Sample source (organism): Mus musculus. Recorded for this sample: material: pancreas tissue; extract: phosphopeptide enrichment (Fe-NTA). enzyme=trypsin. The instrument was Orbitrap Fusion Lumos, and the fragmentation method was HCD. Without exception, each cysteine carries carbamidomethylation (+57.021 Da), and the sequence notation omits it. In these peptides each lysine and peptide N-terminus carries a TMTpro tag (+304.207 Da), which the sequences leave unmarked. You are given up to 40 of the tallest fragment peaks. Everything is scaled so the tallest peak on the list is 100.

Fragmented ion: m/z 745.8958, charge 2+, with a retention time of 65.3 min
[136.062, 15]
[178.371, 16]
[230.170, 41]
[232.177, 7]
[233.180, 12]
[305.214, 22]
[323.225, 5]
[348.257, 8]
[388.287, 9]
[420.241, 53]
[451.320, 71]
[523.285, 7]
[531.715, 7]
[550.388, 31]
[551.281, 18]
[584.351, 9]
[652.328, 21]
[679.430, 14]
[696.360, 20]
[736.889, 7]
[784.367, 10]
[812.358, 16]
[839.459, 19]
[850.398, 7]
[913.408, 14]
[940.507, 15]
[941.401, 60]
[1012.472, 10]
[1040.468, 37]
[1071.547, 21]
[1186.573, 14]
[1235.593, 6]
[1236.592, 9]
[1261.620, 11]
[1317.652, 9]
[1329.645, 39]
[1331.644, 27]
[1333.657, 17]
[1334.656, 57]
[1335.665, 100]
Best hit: DMTCEVK
Posterior probability: 0.99
Modifications: only the fixed ones | Elemental formula: C50[13C]14H109N11[15N]4O20S2 | Share of listed intensity explained: 50% | Backbone bonds with an ion: 6 of 6 | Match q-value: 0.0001 | From protein: Regenerating islet-derived protein 3-beta (Reg3b, P35230)
Assignments:
[136.062, 15] (?)
[178.371, 16] (?)
[230.170, 41] (?)
[232.177, 7] (?)
[233.180, 12] (?)
[305.214, 22] (tag ion)
[323.225, 5] (?)
[348.257, 8] (?)
[388.287, 9] (?)
[420.241, 53] (b1)
[451.320, 71] (y1)
[523.285, 7] (a2)
[531.715, 7] (?)
[550.388, 31] (y2)
[551.281, 18] (b2)
[584.351, 9] (?)
[652.328, 21] (b3)
[679.430, 14] (y3)
[696.360, 20] (?)
[736.889, 7] (prec-H2O++)
[784.367, 10] (a4)
[812.358, 16] (b4)
[839.459, 19] (y4)
[850.398, 7] (?)
[913.408, 14] (a5)
[940.507, 15] (y5)
[941.401, 60] (b5)
[1012.472, 10] (a6)
[1040.468, 37] (b6)
[1071.547, 21] (y6)
[1186.573, 14] (?)
[1235.593, 6] (?)
[1236.592, 9] (?)
[1261.620, 11] (?)
[1317.652, 9] (?)
[1329.645, 39] (?)
[1331.644, 27] (?)
[1333.657, 17] (?)
[1334.656, 57] (?)
[1335.665, 100] (?)